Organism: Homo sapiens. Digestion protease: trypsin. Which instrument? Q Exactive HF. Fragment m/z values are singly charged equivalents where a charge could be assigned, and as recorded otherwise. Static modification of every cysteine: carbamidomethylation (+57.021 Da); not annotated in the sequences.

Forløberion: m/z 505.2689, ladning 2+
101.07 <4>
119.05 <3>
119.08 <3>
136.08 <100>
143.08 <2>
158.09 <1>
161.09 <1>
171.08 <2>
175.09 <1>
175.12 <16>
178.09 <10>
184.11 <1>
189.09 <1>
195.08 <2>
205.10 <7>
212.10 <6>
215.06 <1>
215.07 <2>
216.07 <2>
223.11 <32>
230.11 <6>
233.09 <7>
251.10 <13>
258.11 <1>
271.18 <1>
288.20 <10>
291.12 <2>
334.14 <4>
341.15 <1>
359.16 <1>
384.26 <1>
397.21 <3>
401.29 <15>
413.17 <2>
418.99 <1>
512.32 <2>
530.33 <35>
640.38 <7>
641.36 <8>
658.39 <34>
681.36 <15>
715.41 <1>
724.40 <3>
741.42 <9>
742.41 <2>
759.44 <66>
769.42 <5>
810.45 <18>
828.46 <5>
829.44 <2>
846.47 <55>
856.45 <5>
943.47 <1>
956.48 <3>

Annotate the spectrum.
immonium Q = 101.07, immonium Y = 136.08, y_1-NH3 = 158.09, int ST-CO = 161.09, int ST-H2O = 171.08, y_1 = 175.12, int ST = 189.09, int TQ-H2O = 212.10, a_2 = 223.11, int TQ = 230.11, b_2-H2O = 233.09, b_2 = 251.10, int QE = 258.11, y_2-NH3 = 271.18, y_2 = 288.20, b_3-H2O = 334.14, int TQE-H2O = 341.15, int TQE = 359.16, y_3-NH3 = 384.26, y_3 = 401.29, y_4-H2O = 512.32, y_4 = 530.33, y_5-H2O = 640.38, y_5-NH3 = 641.36, y_5 = 658.39, y_6-H2O = 741.42, y_6-NH3 = 742.41, y_6 = 759.44, y_7-H2O = 828.46, y_7-NH3 = 829.44, y_7 = 846.47

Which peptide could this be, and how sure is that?
YSTQELLR (confidence 99%)